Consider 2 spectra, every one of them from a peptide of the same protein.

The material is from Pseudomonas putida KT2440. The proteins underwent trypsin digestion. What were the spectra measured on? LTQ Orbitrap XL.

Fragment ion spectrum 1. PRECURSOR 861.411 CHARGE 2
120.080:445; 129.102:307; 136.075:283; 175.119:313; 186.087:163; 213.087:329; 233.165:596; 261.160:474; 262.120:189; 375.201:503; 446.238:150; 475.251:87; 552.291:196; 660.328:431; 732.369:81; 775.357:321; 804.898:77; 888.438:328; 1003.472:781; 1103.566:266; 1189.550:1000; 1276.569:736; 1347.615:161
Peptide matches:
  IFNASWDIDGQAQEK: 0.99
Fragment ions: 475.25 (y4), 660.33 (y6), 775.36 (y7), 888.44 (y8), 1003.47 (y9), 1189.55 (y10), 1276.57 (y11), 1347.62 (y12), 261.16 (b2), 375.20 (b3), 446.24 (b4), 129.10 (y1-H2O), 233.17 (a2), 186.09 (internal-NA), 262.12 (internal-FN), 120.08 (immonium F)

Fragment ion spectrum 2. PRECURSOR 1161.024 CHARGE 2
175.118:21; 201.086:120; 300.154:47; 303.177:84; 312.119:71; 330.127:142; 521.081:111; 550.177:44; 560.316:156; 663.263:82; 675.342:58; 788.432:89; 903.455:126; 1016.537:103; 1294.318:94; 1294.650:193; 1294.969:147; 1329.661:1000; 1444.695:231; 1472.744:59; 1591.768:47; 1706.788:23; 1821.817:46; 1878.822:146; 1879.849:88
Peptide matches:
  EAELGDDFDPSELDLDSAVQR: 0.99
Fragment ions: 175.12 (y1), 303.18 (y2), 560.32 (y5), 675.34 (y6), 788.43 (y7), 903.46 (y8), 1016.54 (y9), 1329.66 (y12), 1444.70 (y13), 1591.77 (y14), 1706.79 (y15), 1821.82 (y16), 1878.82 (y17), 201.09 (b2), 330.13 (b3), 312.12 (b3-H2O), 300.15 (internal-ELG)

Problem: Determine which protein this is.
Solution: Phosphoribosylformylglycinamidine synthase (purL, Q88P16).

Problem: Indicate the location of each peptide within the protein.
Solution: IFNASWDIDGQAQEK (219-233), EAELGDDFDPSELDLDSAVQR (617-637).

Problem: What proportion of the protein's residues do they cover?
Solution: 36 of 1299 amino acid residues (3%).